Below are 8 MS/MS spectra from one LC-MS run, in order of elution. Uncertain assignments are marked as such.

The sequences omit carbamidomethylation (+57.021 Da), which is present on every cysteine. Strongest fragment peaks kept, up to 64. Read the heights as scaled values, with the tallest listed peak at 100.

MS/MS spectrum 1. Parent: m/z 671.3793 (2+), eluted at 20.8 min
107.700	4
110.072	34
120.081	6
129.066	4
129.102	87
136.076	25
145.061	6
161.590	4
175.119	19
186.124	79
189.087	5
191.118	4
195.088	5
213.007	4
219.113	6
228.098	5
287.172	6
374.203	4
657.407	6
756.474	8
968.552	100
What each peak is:
y9	968.552
y1	175.119
y7	756.474
internal TGK	287.172
y6	657.407
b3-H2O	228.098
b2	189.087
b4	374.203
Potential peptides:
* STGKPDVAVVVNR, probability 90%
Modifications: none

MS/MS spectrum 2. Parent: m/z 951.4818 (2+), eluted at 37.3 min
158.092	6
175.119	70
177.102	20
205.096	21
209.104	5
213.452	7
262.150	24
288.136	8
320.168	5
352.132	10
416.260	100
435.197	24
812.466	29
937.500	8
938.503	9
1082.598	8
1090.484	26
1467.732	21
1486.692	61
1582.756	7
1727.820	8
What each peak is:
y4	416.260
y1	175.119
b14	1486.692
y8	812.466
b10	1090.484
b3	435.197
y15	1467.732
y11	1082.598
b17	1727.820
y16	1582.756
y1-NH3	158.092
b2	320.168
Potential peptides:
* YRDGAQENGVPIADAVAR, probability 90%
Modifications: none

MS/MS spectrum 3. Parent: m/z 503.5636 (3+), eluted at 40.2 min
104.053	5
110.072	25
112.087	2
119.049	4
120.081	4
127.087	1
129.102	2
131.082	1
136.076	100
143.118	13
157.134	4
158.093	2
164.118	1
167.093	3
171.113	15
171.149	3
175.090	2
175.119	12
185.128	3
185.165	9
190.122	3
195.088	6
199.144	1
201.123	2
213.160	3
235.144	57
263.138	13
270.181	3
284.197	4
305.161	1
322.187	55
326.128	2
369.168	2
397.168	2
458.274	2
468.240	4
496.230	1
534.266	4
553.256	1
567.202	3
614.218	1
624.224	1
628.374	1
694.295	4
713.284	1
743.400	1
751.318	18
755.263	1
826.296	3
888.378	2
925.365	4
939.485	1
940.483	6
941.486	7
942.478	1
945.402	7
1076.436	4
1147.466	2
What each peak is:
imm(Y)	136.076
a2	235.144
y2	322.187
imm(H)	110.072
y6	751.318
internal VA	171.113
b2	263.138
internal VA-CO	143.118
y1	175.119
y8	945.402
internal GH	195.088
imm(M)	104.053
imm(F)	120.081
y4	534.266
y9	1076.436
y5	694.295
internal GH-CO	167.093
internal VV-CO	171.149
internal VVA	270.181
y7	888.378
y10	1147.466
internal MGH	326.128
imm(R-NH3)	112.087
internal AMGH	397.168
y1-NH3	158.093
y2-NH3	305.161
internal VV	199.144
Potential peptides:
* YVVAMGHGCPDFR, probability 99%
Modifications: only the fixed ones

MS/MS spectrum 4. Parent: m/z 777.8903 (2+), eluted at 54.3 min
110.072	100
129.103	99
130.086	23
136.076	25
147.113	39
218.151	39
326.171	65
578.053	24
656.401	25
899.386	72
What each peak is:
imm(H)	110.072
y1-H2O	129.103
b8	899.386
internal PID	326.171
y2	218.151
y1	147.113
y6	656.401
y1-NH3	130.086
Potential peptides:
* MSHGCVNLPIDLAK, probability 60%

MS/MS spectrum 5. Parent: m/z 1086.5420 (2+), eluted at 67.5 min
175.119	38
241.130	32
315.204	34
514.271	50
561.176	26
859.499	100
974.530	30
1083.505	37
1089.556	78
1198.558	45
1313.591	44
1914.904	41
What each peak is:
y9	859.499
y11	1089.556
b11	1198.558
b12	1313.591
y19	1914.904
y1	175.119
b10	1083.505
b2-NH3	241.130
y10	974.530
Potential peptides:
* TRPWTPGTADDDLSALAGTAR, probability 90%
Modifications: none

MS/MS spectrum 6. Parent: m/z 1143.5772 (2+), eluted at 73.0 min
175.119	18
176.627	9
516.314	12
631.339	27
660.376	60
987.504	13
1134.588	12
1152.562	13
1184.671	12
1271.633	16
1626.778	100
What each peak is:
y14	1626.778
b6	660.376
y5	631.339
y1	175.119
y11	1271.633
b10	1152.562
y9	987.504
y4	516.314
y10	1134.588
Potential peptides:
* KVLGFDPEEHFAVADDVIER, probability 90%
Modifications: none

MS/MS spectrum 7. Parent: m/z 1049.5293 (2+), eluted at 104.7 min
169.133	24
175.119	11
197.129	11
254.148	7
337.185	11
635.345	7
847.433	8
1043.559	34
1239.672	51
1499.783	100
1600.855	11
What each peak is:
y13	1499.783
y11	1239.672
y9	1043.559
internal PV-CO	169.133
y1	175.119
y14	1600.855
internal PV	197.129
y7	847.433
y5	635.345
internal GPV	254.148
Potential peptides:
* DEGPVTPYPVPVPDFALER, probability 90%
Modifications: none

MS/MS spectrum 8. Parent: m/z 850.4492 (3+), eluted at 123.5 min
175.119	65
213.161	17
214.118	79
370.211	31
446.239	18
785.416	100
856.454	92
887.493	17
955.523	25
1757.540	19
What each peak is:
y7	785.416
y8	856.454
b3	214.118
y1	175.119
b5	370.211
y9	955.523
y4	446.239
Potential peptides:
* GGVVGVVSGGFHEILDAVAPELGVDR, probability 90%
Modifications: none

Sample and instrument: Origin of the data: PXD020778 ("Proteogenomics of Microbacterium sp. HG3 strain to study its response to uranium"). Sample from Microbacterium sp. Conditions of this sample: strain: HG3. The proteins were cleaved with trypsin. Instrument used: Q Exactive HF.